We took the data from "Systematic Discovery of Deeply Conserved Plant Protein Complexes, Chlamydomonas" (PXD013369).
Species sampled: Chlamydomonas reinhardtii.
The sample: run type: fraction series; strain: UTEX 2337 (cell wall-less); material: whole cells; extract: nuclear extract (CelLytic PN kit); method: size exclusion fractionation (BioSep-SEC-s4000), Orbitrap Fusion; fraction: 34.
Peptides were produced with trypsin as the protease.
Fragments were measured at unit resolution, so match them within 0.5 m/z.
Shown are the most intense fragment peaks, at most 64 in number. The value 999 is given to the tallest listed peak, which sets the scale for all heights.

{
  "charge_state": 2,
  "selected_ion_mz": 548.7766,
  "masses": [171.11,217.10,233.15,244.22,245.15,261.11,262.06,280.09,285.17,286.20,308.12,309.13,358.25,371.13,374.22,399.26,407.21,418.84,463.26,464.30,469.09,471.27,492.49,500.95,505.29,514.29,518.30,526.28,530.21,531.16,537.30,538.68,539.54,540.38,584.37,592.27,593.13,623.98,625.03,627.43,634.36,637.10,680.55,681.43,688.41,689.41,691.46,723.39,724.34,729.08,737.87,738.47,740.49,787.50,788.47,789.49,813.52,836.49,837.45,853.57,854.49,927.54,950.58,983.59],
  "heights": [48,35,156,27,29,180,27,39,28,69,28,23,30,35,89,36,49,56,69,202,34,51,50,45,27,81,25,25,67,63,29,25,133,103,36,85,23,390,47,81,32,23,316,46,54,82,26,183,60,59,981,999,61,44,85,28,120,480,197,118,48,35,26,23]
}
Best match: LFLMEGMQK 0.99
PTMs: none
Elemental formula: C49H81N11O13S2
Precursor error: -6.4 ppm
Cleavages seen: 7 of 8
Protein: Eukaryotic translation initiation factor 3 subunit H (CHLRE_16g676314v5, A8JBC8)
Location: 319-327
Taxon: Chlamydomonas reinhardtii
Neutral mass: 1095.539 Da
Peak labels:
| m/z | ion |
|---|---|
| 233.15 | a2 |
| 261.11 | b2 |
| 374.22 | b3 |
| 463.26 | y4 |
| 505.29 | b4 |
| 539.54 | p-H2O++ |
| 592.27 | y5 |
| 593.13 | y5 M+1 |
| 634.36 | b5 |
| 691.46 | b6 |
| 723.39 | y6 |
| 724.34 | y6 M+1 |
| 836.49 | y7 |
| 837.45 | y7 M+1 |
| 950.58 | b8 |
| 983.59 | y8 |